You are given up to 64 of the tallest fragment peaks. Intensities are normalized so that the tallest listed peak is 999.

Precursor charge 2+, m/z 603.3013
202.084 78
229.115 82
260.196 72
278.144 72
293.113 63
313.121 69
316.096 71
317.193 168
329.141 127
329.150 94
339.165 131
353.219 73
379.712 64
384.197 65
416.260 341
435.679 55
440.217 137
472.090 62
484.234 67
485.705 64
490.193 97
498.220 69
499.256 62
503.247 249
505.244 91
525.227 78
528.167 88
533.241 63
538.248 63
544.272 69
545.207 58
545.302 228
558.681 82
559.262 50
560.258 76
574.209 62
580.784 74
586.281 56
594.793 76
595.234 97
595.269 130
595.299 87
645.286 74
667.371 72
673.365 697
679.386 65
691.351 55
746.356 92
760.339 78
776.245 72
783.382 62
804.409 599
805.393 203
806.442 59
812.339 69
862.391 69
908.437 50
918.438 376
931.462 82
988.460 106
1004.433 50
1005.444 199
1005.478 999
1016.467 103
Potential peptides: {"TVSNMQEVAAR": "99%"}
Mods: none
Chemical formula: C48H84N16O18S
Calculated mass: 1204.5870 Da
Precursor error: +0.9 ppm
Share of listed intensity explained: 52%
Bond coverage: 7 of 10
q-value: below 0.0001
Protein: Glutamine--fructose-6-phosphate aminotransferase [isomerizing] (glmS, Q577Y1)
Organism: Brucella abortus
Peaks accounted for: y9 (1005.478), y6 (673.365), y7 (804.409), y8 (918.438), y4 (416.260), y9++ (503.247), y5 (545.302), y3 (317.193), y9-NH3 (988.460), a5 (505.244), parent-NH3++ 13C (595.299), int(SN) (202.084), parent-NH3++ (594.793), y10-NH3++ (544.272), b5 (533.241)

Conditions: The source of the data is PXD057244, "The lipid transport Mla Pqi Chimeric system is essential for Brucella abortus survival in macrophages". The specimen is from Brucella abortus. Recorded for this sample: material: cell lysate; extract: Strep-tag affinity pull-down of MpcA (MagStrep XT beads). Proteins were proteolysed with trypsin. The experiment used timsTOF Pro as its mass spectrometer.